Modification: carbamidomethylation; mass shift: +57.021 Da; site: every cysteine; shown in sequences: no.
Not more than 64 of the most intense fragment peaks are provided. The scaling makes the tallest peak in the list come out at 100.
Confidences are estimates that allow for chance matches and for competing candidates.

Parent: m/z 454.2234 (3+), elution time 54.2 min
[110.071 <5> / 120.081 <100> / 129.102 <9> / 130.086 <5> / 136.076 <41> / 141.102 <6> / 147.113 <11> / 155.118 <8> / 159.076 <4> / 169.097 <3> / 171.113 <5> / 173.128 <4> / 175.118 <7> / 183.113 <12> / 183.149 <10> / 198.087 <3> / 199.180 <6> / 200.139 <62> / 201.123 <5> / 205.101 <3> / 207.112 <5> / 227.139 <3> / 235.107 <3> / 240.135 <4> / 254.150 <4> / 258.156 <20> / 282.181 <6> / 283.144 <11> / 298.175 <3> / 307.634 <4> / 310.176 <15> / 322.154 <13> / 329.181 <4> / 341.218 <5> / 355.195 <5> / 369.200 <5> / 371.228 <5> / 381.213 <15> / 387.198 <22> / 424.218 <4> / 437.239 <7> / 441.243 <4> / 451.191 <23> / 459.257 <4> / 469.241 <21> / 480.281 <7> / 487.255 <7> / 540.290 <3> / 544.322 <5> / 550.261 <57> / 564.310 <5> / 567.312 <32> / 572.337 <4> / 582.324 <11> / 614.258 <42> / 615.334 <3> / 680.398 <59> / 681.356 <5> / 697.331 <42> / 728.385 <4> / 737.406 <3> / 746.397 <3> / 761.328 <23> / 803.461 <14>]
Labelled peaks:
imm. F: 120.08
imm. Y: 136.08
b2: 159.08
y1: 175.12
b3-H2O: 254.15
y2-CH4SO: 258.16
y4++: 307.63
y2: 322.15
b4: 329.18
y3-CH4SO: 387.20
y3: 451.19
a6: 459.26
b6-H2O: 469.24
b6: 487.26
y4-CH4SO: 550.26
b7-H2O: 582.32
y4: 614.26
y5-CH4SO: 697.33
y5: 761.33
Putative peptide: TGLGSALFYEM(ox)R 0.99
Bond coverage: 8 of 11
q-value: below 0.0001
From protein: 3-isopropylmalate dehydratase (SMACR_01760, A0A8S8ZY95)
Measured neutral mass: 1359.648 Da

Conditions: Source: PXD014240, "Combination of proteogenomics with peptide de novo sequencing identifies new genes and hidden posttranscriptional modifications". Organism: Sordaria macrospora. Recorded for this sample: strain: R19027 (wild type); genotype: wild type; genome: PRJNA391581; material: mycelium; time: 7 days; medium: BMM liquid medium; method: trypsin digestion, pH 8. Protease used: trypsin.